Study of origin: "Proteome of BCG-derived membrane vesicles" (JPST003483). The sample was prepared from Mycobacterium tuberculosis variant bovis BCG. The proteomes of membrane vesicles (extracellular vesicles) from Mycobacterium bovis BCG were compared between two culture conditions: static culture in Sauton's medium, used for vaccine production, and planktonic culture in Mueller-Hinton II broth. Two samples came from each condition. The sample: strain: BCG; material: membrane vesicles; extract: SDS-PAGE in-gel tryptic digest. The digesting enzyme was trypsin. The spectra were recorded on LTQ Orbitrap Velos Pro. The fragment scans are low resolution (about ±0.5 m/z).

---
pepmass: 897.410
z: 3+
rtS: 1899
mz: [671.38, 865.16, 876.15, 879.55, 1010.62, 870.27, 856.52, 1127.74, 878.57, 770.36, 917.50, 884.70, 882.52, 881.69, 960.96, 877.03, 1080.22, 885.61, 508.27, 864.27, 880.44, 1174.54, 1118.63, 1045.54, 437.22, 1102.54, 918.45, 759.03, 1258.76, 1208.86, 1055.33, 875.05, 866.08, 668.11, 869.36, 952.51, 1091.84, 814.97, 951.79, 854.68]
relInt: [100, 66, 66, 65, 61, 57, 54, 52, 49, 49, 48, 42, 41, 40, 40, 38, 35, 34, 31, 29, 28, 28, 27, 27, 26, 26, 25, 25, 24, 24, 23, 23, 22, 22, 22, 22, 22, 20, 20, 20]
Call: [Carbamidomethyl]-ELHSSGSTAQENAM[Oxidation]EQFVYAYVR
Match probability: 0.40
Could also be: ELH[Carbamidomethyl]SSGSTAQENAM[Oxidation]EQFVYAYVR (prob. 0.20); anything else (prob. 0.40)
The fragments leave the site open.
Neutral mass: 2689.208 Da
Marked peaks under the best match:
437.22 y3 or b3
508.27 y4
671.38 y5
759.03 b14²⁺
770.36 y6
856.52 b8
882.52 y14²⁺
917.50 y7
918.45 y7 M+1
960.96 b17²⁺
1010.62 b18²⁺
1045.54 y8
1055.33 b10
1091.84 b19²⁺
1118.63 b20-H2O²⁺ or y20-H2O²⁺
1127.74 y20²⁺ or b20²⁺
1174.54 y9
1208.86 b21²⁺
1258.76 b22²⁺